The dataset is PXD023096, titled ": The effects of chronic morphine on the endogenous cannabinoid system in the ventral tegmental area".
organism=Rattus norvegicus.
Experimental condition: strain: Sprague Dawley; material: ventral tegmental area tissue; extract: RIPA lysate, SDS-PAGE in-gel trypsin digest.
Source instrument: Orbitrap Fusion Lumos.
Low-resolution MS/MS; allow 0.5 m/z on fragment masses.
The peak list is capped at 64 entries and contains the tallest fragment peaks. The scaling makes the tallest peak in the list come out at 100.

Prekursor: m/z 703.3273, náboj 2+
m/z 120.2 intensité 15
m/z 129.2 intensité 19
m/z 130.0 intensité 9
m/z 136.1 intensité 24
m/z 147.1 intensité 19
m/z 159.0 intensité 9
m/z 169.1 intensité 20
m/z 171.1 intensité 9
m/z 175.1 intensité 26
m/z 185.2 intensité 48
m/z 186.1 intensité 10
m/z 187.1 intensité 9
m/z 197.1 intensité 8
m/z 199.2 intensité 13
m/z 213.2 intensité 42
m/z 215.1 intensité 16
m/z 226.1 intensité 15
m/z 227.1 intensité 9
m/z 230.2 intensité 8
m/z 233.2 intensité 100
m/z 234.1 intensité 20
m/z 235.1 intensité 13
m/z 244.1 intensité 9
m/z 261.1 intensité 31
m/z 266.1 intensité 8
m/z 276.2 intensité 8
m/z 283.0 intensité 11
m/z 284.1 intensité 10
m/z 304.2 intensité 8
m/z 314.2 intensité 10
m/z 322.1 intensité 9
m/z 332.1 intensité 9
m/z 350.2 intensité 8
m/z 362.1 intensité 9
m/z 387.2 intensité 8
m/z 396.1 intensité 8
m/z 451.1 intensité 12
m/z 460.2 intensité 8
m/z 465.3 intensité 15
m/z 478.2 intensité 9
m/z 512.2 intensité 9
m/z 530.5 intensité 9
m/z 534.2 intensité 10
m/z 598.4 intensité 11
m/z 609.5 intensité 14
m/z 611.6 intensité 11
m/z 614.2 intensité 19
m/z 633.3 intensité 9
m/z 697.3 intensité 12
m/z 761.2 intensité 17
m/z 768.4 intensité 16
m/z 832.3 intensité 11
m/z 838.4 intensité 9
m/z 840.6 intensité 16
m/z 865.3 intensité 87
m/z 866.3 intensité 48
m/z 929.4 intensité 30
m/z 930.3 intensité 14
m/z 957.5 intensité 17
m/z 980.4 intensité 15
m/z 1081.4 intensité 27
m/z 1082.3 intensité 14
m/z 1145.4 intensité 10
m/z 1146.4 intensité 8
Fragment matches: {"y1": 175.1, "y2": 304.2, "y3": 451.1, "y4": 598.4, "y5": 761.2, "y6": 832.3, "y7": 929.4, "y7++": 465.3, "y9": 1145.4, "b2": 261.1, "b3": 362.1, "a2": 233.2, "Y immonium": 136.1, "y7 isotope": 930.3, "y9 isotope": 1146.4}
Potential peptides:
1. FITDPAYFM[+15.9949]ER, high
PTMs: oxidation on M9 | Calculated mass: 1404.6384 Da | Error: +1.2 ppm | Matched intensity: 30% | Cleavages seen: 9 of 10 | Protein: Huntingtin-associated protein 1 (Hap1, P54256) | Measured neutral mass: 1404.640 Da | Order taken from the database: F1-I2